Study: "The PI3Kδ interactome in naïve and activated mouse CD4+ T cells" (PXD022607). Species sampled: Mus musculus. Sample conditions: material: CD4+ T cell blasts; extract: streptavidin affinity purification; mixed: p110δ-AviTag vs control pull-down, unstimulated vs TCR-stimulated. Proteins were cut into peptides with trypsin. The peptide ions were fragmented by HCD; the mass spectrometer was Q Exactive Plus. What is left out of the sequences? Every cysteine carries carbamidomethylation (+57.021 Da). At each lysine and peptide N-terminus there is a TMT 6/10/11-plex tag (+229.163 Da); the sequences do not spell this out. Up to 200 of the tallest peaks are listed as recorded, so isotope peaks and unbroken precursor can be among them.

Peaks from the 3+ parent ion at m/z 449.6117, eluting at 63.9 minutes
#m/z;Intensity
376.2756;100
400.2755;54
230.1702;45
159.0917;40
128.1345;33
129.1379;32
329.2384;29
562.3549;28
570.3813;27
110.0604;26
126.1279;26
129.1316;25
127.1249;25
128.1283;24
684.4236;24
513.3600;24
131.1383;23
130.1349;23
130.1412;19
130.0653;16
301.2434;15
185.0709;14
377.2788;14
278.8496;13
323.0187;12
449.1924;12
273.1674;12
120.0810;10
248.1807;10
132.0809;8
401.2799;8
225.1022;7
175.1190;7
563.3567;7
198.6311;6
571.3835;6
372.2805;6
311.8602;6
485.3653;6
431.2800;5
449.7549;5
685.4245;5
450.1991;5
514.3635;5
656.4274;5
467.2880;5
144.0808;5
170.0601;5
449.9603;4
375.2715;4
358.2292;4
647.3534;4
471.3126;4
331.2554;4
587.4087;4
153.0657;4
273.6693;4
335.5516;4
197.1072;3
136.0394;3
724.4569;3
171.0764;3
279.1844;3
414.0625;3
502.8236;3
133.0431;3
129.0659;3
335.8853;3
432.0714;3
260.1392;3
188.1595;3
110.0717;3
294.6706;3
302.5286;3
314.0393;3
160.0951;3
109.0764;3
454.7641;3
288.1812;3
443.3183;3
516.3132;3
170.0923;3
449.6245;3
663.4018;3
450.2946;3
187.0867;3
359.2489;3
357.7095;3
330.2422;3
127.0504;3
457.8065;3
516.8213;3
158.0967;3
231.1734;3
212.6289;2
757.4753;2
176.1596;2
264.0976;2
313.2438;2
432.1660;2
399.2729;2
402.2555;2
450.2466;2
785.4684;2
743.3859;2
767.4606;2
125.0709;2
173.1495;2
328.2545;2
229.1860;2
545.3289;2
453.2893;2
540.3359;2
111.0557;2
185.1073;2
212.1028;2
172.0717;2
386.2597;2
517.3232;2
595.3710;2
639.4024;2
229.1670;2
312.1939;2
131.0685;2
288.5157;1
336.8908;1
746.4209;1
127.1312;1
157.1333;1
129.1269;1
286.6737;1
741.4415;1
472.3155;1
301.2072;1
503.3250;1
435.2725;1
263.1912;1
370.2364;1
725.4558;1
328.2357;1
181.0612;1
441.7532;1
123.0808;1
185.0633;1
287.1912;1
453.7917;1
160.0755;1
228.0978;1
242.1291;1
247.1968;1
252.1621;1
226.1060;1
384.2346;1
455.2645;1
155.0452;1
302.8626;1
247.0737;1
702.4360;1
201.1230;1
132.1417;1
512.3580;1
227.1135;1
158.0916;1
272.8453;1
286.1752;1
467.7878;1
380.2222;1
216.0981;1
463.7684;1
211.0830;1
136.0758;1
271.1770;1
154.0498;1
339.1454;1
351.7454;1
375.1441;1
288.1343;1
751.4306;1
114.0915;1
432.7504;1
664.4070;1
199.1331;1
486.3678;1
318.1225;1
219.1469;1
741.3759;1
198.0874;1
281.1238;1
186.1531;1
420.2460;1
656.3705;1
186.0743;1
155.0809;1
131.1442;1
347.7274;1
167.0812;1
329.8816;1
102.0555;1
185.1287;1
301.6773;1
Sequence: VALGNTWK 99%
Modified residues: only the fixed ones
Calculated mass: 1345.8124 Da
Error: +0.7 ppm
Bonds covered: 7 of 7
Neutral mass: 1345.813 Da
Matched peaks:
y1: 376.2756
y2: 562.3549
y3: 663.4018
b1: 329.2384
b2: 400.2755
b3: 513.3600
b4: 570.3813
b5: 684.4236
b6: 785.4684
y1-NH3: 359.2489
y2-NH3: 545.3289
y2-NH3++: 273.1674
y4-H2O++: 380.2222
b6-H2O: 767.4606
a1: 301.2434
a2: 372.2805
a3: 485.3653
a5: 656.4274
a6: 757.4753
internal-AL-CO: 157.1333
internal-GN: 172.0717
internal-AL: 185.1287
internal-NT-H2O: 198.0874
internal-NT: 216.0981
internal-TW-CO: 260.1392
internal-TW: 288.1343
imm W: 159.0917
intact tag: 230.1702
reporter ion: 126.1279
reporter ion: 127.1249
reporter ion: 127.1312
reporter ion: 128.1283
reporter ion: 128.1345
reporter ion: 129.1269
reporter ion: 129.1316
reporter ion: 129.1379
reporter ion: 130.1349
reporter ion: 130.1412
reporter ion: 131.1383
reporter ion: 131.1442
reporter ion M+1: 132.1417
imm W M+1: 160.0951
intact tag M+1: 231.1734
y2-NH3++ M+1: 273.6693
b1 M+1: 330.2422
y1 M+1: 377.2788
b2 M+1: 401.2799
a3 M+1: 486.3678
b3 M+1: 514.3635
y2 M+1: 563.3567
b4 M+1: 571.3835
y3 M+1: 664.4070
b5 M+1: 685.4245